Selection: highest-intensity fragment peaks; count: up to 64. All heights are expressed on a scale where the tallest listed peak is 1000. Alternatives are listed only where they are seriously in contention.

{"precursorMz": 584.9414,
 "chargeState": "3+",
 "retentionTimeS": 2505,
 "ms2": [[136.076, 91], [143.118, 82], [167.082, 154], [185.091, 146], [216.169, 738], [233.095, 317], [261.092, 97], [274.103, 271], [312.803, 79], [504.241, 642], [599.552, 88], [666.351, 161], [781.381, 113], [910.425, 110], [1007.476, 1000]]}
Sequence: EMVSEGLPEDEAYKR
Confidence: 0.90
Modifications: none
Theoretical neutral mass: 1751.8036 Da
Mass error: -0.7 ppm
Intensity explained: 68%
Cleavages seen: 5 of 14
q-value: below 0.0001
From protein: Malolactic enzyme (IGS65_008360, A0AAX1K1Q5)
Protein positions: 305-319
Species: Streptococcus mutans
Stretches of unproven order: E1-M2, V3-L7, E11-R15
Labelled peaks:
m/z 666.351: y5
m/z 781.381: y6
m/z 910.425: y7
m/z 1007.476: y8
m/z 504.241: y8^2
m/z 261.092: b2
m/z 233.095: a2
m/z 274.103: int SEG
m/z 136.076: immonium Y

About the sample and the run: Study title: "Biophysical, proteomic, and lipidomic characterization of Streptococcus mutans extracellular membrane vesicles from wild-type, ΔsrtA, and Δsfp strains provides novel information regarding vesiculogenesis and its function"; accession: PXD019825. The analysed material came from Streptococcus mutans serotype C. Conditions of this sample: material: cytoplasmic membrane; medium: Terleckyj defined medium; genotype: srtA deletion. The proteins had been digested by trypsin. The experiment used Q Exactive HF as its mass spectrometer.